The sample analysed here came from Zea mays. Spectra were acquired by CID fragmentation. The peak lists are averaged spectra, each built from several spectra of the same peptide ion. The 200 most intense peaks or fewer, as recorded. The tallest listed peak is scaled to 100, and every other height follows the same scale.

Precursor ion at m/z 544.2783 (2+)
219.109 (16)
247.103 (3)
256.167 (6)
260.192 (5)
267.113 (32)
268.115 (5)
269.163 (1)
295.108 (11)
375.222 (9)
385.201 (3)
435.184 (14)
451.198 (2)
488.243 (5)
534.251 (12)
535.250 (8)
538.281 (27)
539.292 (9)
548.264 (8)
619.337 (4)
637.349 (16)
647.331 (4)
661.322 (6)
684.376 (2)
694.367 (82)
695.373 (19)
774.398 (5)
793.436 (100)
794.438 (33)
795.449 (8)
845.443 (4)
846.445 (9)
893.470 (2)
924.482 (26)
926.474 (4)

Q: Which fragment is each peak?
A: 260.192 (y2 +LK), 375.222 (y3 +D), 538.281 (y4 +Y), 637.349 (y5 +V), 694.367 (y6 +G), 793.436 (y7 +V), 924.482 (y8 +M), 295.108 (b2 +YM), 451.198 (b4 +VG), 619.337 (y5-H2O), 267.113 (a2), 256.167 (internal VGV), 435.184 (internal GVYD), 268.115 (a2 isotope), 539.292 (y4 isotope), 695.373 (y6 isotope), 794.438 (y7 isotope), 795.449 (y7 2nd isotope)

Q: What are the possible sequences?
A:
  YMVGVYDLK (confidence 99%)